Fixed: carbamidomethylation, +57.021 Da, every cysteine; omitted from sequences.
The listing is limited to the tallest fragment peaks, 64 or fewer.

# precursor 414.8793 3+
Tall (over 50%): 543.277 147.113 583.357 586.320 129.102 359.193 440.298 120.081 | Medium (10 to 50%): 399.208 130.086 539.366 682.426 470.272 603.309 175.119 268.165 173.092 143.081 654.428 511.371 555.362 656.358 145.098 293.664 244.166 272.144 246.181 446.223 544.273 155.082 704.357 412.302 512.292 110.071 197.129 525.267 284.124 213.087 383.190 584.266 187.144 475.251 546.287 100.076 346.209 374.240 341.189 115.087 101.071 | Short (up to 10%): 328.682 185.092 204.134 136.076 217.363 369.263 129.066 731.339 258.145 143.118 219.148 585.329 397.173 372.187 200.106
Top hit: KDQPDFISHR, 90%
Modifications: none; Share of listed intensity explained: 14%; Cleavages seen: 5 of 9; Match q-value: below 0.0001; From protein: DmX-like protein 2 (DMXL2, Q8TDJ6); Protein positions: 1921-1930; Organism: Homo sapiens; Order taken from the database: K1-Q3, P4-D5, S8-H9
Fragment ions: 175.12 (y(1)); 399.21 (y(3)); 200.11 (y(3)++); 512.29 (y(4)); 372.19 (b(3)); 584.27 (b(5)); 731.34 (b(6)); 284.12 (b(5)-NH3++); 101.07 (immonium Q); 110.07 (immonium H); 120.08 (immonium F)

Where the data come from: The sample comes from Homo sapiens. Sample conditions: material: brain tissue; clinical group: idiopathic Parkinson's disease. Proteins were subjected to digestion with trypsin. The spectra come from Q Exactive HF, and fragmentation was by HCD.